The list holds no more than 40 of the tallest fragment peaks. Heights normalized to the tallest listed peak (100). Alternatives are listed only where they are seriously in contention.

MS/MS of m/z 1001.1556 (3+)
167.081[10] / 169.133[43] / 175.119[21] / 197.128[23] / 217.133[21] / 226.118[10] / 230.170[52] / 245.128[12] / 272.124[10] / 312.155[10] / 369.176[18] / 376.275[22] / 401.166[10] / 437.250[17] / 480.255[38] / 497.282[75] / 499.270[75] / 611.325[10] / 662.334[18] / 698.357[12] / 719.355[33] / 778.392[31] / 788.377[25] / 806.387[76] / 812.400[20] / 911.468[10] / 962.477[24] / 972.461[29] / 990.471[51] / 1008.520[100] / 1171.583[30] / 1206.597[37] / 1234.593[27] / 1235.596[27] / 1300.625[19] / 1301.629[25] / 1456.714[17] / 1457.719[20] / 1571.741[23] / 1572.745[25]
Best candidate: (+229.16)-GPDYGSPSPFPVDGVEYPVNSNPPQR
Certainty: confident
Close rivals: none found
Chemical formula: C132[13C]4H198N33[15N]O43 | Theoretical neutral mass: 3000.4457 Da | Precursor mass error: -0.2 ppm | Bond coverage: 17 of 25 | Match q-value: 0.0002 | Measured neutral mass: 3000.445 Da | Order not shown by the fragments: G1-D3, P7-S8, P9-F10, P11-V12, G14-V15, P23-Q25
Fragment ions:
167.081[10] = unassigned / 169.133[43] = int(PV-CO) / 175.119[21] = y1 / 197.128[23] = int(PV) / 217.133[21] = int(PF-CO) / 226.118[10] = int(PQ) / 230.170[52] = cleaved tag / 245.128[12] = int(PF) / 272.124[10] = int(SPS) / 312.155[10] = int(PVD) / 369.176[18] = int(SPSP) / 376.275[22] = unassigned / 401.166[10] = int(DGVE) / 437.250[17] = unassigned / 480.255[38] = y4-NH3 / 497.282[75] = y4 / 499.270[75] = b3 / 611.325[10] = y5 / 662.334[18] = b4 / 698.357[12] = y6 / 719.355[33] = b5 / 778.392[31] = a6 / 788.377[25] = b6-H2O / 806.387[76] = b6 / 812.400[20] = y7 / 911.468[10] = y8 / 962.477[24] = a8 / 972.461[29] = b8-H2O / 990.471[51] = b8 / 1008.520[100] = y9 / 1171.583[30] = y10 / 1206.597[37] = a10 / 1234.593[27] = b10 / 1235.596[27] = b10 isotope / 1300.625[19] = y11 / 1301.629[25] = y11 isotope / 1456.714[17] = y13 / 1457.719[20] = y13 isotope / 1571.741[23] = y14 / 1572.745[25] = y14 isotope

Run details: Derived from Drosophila melanogaster. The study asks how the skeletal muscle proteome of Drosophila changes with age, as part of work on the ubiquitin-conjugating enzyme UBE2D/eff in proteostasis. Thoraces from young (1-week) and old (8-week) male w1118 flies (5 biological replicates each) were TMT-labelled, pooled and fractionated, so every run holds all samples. Sample conditions: run type: fraction series; strain: w1118; material: thorax (skeletal muscle), male; mixed conditions: age 1 week and 8 weeks; fraction: 9. Enzymatic digestion was performed using trypsin. MS/MS on Orbitrap Fusion, fragmentation by HCD.